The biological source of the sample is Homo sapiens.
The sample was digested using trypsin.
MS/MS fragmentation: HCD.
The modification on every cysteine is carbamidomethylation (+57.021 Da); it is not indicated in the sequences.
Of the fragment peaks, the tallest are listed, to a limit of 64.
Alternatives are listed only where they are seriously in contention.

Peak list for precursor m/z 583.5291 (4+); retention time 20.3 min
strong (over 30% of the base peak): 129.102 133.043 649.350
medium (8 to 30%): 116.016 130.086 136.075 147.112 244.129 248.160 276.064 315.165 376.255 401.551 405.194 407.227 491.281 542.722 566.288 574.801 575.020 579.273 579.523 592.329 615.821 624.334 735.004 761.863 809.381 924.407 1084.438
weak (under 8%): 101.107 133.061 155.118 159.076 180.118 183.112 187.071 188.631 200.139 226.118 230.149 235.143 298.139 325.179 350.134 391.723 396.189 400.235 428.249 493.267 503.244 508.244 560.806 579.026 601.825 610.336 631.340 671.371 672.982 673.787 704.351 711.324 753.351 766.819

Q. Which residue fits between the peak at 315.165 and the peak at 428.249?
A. The difference is 113.084, which corresponds to leucine or isoleucine (L/I), residue mass 113.084.

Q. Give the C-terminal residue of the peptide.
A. K = lysine.

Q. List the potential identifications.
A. KADLKDKGEYVCDCGTDKTK
Chance of being right: 0.99

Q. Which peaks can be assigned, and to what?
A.
129.102  y1-H2O
133.043  Imm-C(cam)
649.350  y6
579.523  precursor-NH3++++ M+1
579.273  precursor-NH3++++
624.334  b11++
405.194  y7++
136.075  Imm-Y
248.160  y2
761.863  b13++
147.112  y1
574.801  b10++
735.004  y19+++
809.381  y7
276.064  internal-CD
924.407  y8
315.165  b3
376.255  y3
542.722  y9++
592.329  y5
130.086  y1-NH3
491.281  y4
1084.438  y9
566.288  b10-NH3++
244.129  internal-KD
615.821  b11-NH3++
188.631  y3++
298.139  b3-NH3
672.982  y17+++
400.235  b7++
325.179  y6++
631.340  y6-H2O
230.149  y2-H2O
766.819  y13++
671.371  b6
180.118  y3-NH3++
508.244  b13+++
350.134  internal-GEY
711.324  y18+++
200.139  b2
183.112  b2-NH3
673.787  y11++
704.351  b12++
753.351  b13-NH3++
159.076  internal-GT
579.026  precursor-H2O++++
101.107  a1
493.267  b9++
187.071  internal-AD
396.189  y7-H2O++
391.723  b7-NH3++
428.249  b4